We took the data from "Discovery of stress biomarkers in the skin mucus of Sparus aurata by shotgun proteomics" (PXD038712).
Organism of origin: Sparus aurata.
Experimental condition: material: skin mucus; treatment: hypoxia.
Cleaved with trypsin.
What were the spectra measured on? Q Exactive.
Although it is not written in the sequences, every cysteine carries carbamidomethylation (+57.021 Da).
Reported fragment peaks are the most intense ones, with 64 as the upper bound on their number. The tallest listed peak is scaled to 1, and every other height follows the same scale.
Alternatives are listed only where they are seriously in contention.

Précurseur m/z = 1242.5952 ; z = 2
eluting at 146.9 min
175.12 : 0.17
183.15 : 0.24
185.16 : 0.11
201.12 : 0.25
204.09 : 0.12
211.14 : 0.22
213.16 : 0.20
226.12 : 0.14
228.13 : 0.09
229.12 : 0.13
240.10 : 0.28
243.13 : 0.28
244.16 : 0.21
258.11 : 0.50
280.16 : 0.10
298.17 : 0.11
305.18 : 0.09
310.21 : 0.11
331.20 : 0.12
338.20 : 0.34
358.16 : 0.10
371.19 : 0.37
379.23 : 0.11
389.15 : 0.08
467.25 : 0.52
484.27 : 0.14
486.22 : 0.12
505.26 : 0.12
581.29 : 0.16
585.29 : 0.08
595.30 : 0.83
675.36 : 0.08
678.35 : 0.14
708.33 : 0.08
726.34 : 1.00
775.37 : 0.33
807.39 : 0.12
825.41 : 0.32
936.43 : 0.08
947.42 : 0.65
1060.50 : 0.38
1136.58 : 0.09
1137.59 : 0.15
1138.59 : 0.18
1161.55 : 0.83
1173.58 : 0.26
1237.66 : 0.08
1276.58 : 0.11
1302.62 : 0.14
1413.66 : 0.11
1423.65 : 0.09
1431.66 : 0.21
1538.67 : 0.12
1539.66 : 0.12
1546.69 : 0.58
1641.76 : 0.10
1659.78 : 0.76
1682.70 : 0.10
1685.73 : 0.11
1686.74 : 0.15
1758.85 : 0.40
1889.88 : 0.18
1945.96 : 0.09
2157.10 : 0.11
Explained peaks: 185.16: int(VI-CO) | 201.12: int(ID-CO) | 213.16: int(VI) | 229.12: int(ID) | 240.10: int(EQ-H2O) | 243.13: int(IE) | 244.16: y2 | 258.11: int(EQ) | 310.21: a3 | 331.20: y3 | 338.20: b3 | 358.16: int(IDE) | 371.19: int(IEQ) | 389.15: int(EQM) | 467.25: b4 | 484.27: int(IIEQ) | 581.29: y5 | 595.30: b5 | 708.33: b6-H2O | 726.34: b6 | 775.37: y7 | 807.39: b7-H2O | 825.41: b7 | 936.43: y17-H2O++ | 947.42: y9 | 1060.50: y10 | 1173.58: y11 | 1302.62: y12 | 1413.66: y13-H2O | 1431.66: y13 | 1546.69: y14 | 1641.76: y15-H2O | 1659.78: y15 | 1758.85: y16 | 1889.88: y17
Plausible peptides:
1. [Gln->pyro-Glu]-QIIEQMVIDEELLGDGHSYSPK - 90%
Bond coverage: 15 of 21
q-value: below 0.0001
Measured neutral mass: 2483.176 Da
Residues the ladder does not order: Q1-I3, G14-D15, G16-H17, S18-Y19, P21-K22